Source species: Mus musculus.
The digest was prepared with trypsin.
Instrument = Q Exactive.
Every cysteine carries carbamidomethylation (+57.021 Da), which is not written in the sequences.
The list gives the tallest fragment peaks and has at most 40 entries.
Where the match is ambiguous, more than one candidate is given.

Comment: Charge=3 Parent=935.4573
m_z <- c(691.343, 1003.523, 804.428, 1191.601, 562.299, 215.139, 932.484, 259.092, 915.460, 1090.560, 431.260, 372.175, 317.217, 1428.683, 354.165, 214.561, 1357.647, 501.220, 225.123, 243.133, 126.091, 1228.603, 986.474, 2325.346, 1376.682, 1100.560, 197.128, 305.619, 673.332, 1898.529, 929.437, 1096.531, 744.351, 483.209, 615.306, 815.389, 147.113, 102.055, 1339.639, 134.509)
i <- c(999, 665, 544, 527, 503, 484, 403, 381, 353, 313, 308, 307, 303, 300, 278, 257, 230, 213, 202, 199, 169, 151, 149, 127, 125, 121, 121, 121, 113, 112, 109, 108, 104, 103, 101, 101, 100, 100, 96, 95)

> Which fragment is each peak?
147.113 -> y1 +K | 317.217 -> y2 +K(+42.01) | 431.260 -> y3 +N | 562.299 -> y4 +M | 691.343 -> y5 +E | 804.428 -> y6 +I | 932.484 -> y7 +Q | 1003.523 -> y8 +A | 1090.560 -> y9 +S | 1191.601 -> y10 +T | 1376.682 -> y13 +GGA | 243.133 -> b2 +EL | 372.175 -> b3 +E | 501.220 -> b4 +E | 986.474 -> b8 | 1228.603 -> b10 +LE | 1357.647 -> b11 +E | 1428.683 -> b12 +A | 673.332 -> y5-H2O | 915.460 -> y7-NH3 | 225.123 -> b2-H2O | 354.165 -> b3-H2O | 483.209 -> b4-H2O | 1339.639 -> b11-H2O | 102.055 -> a1 | 215.139 -> a2 | 259.092 -> internal-EE | 126.091 -> imm K(ac)-NH3

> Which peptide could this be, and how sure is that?
ELEEISERLEEAGGATSAQIEMNK(+42.01)K
Confidence: very strong, 99%
Lower-ranked matches: none

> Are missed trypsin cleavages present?
The chain stayed uncut after R8, which makes 1.